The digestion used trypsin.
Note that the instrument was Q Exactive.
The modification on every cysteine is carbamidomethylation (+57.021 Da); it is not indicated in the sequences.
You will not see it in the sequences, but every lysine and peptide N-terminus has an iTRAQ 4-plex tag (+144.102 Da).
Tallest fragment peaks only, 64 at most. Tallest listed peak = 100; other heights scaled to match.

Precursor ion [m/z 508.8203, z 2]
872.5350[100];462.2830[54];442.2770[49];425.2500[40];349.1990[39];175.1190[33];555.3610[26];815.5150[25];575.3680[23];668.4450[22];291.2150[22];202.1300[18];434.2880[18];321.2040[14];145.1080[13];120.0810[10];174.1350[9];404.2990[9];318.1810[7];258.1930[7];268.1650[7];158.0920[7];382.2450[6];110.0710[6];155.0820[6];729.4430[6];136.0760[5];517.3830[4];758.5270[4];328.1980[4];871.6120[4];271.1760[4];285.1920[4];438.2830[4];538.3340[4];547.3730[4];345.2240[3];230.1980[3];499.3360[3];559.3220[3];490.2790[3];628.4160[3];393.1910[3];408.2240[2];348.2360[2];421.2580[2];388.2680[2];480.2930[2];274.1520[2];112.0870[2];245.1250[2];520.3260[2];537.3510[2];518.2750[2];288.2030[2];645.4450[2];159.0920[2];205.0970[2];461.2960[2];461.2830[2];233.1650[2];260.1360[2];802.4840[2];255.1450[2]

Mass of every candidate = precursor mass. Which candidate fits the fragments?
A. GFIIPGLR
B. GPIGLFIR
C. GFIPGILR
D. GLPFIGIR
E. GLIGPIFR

The answer is GFIIPGLR, option A. The b and y ions that match come to 12 for A, 5 for B, 9 for C, 6 for D and 3 for E.

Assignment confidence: 99%
Peaks accounted for: 112.0870 immonium R-NH3, 120.0810 immonium F, 145.1080 intact tag, 155.0820 int. PG, 158.0920 y1-NH3, 174.1350 a1, 175.1190 y1, 202.1300 b1, 268.1650 int. IPG, 271.1760 y2-NH3, 288.2030 y2, 321.2040 a2, 328.1980 y3-NH3, 345.2240 y3, 349.1990 b2, 425.2500 y4-NH3, 434.2880 a3, 442.2770 y4, 462.2830 b3, 538.3340 y5-NH3, 547.3730 a4, 555.3610 y5, 575.3680 b4, 668.4450 y6, 729.4430 b6, 815.5150 y7